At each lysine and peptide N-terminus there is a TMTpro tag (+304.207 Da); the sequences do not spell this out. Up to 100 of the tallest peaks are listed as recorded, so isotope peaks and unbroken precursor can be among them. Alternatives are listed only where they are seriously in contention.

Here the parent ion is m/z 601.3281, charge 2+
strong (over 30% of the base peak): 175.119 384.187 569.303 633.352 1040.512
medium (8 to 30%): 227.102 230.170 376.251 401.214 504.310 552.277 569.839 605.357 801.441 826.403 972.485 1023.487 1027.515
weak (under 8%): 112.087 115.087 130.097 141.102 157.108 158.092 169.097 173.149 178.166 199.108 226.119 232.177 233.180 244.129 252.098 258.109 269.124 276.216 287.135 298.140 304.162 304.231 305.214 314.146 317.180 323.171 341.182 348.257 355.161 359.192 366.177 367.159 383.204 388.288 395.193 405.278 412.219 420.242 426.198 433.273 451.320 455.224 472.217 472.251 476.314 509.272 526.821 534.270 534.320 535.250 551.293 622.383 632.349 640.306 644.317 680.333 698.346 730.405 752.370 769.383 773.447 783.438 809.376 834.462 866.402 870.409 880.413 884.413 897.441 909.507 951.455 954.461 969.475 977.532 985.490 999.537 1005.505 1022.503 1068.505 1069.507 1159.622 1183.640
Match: AGAEPAPER
How sure: high, 99%
Formula: C45[13C]7H85N13[15N]2O17; Mass error: -0.6 ppm; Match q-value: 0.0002; Measured neutral mass: 1200.642 Da
Peak annotations: 112.087 imm(R-NH3), 141.102 int PA-CO, 157.108 y1-H2O, 158.092 y1-NH3, 169.097 int PA, 175.119 y1, 199.108 int EP-CO, 227.102 int EP, 258.109 int GAE, 287.135 y2-NH3, 298.140 int AEP, 304.162 y2, 305.214 whole tag, 348.257 a1, 355.161 int GAEP, 376.251 b1, 383.204 y3-H2O, 384.187 y3-NH3, 395.193 int EPAP, 401.214 y3, 405.278 a2, 433.273 b2, 455.224 y4-NH3, 472.251 y4, 476.314 a3, 504.310 b3, 551.293 y5-H2O, 552.277 y5-NH3, 569.303 y5, 605.357 a4, 633.352 b4, 680.333 y6-H2O, 698.346 y6, 730.405 b5, 769.383 y7, 773.447 a6, 783.438 b6-H2O, 801.441 b6, 809.376 y8-NH3, 826.403 y8

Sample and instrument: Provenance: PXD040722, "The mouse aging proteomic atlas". The sample was obtained from Mus musculus. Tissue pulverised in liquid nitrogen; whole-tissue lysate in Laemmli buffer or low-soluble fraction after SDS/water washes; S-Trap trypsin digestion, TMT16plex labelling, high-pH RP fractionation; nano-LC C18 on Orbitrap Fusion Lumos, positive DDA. Sample conditions: strain: C57BL/6J; genotype: wild type; mixed in run: ages 6, 15, 24 and 30 months. Protease: trypsin. Instrument: Orbitrap Fusion Lumos.